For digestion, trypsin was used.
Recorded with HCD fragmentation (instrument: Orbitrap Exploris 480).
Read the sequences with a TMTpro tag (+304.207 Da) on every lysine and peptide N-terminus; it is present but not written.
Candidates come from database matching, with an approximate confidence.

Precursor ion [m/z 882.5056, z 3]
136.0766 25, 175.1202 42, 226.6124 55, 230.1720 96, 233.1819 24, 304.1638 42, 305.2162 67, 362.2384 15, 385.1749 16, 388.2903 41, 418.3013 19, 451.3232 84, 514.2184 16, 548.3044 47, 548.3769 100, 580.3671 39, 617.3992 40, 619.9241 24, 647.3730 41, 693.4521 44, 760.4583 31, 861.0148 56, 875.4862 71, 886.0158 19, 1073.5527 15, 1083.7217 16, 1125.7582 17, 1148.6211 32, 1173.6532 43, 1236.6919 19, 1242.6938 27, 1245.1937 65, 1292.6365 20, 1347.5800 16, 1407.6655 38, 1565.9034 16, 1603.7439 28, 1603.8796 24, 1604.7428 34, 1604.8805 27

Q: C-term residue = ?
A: That is lysine (K).

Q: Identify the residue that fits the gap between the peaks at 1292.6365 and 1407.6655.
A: They sit 115.0290 apart, and that matches aspartate (D) (residue mass 115.0269).

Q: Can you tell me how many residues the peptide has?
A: Length: 16 residues.

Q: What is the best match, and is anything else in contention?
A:
* GGEVLDSSQDDIKLEK - 99%

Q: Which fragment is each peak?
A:
m/z 451.3232: y1
m/z 580.3671: y2
m/z 693.4521: y3
m/z 1125.7582: y4
m/z 619.9241: y5++
m/z 886.0158: y10++
m/z 362.2384: b1
m/z 548.3044: b3
m/z 647.3730: b4
m/z 760.4583: b5
m/z 875.4862: b6
m/z 1292.6365: b10
m/z 1407.6655: b11
m/z 305.2162: intact tag

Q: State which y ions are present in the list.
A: y1, y2, y3, y4, y5 and y10.

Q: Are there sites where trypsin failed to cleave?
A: 1, on the C-terminal side of K13.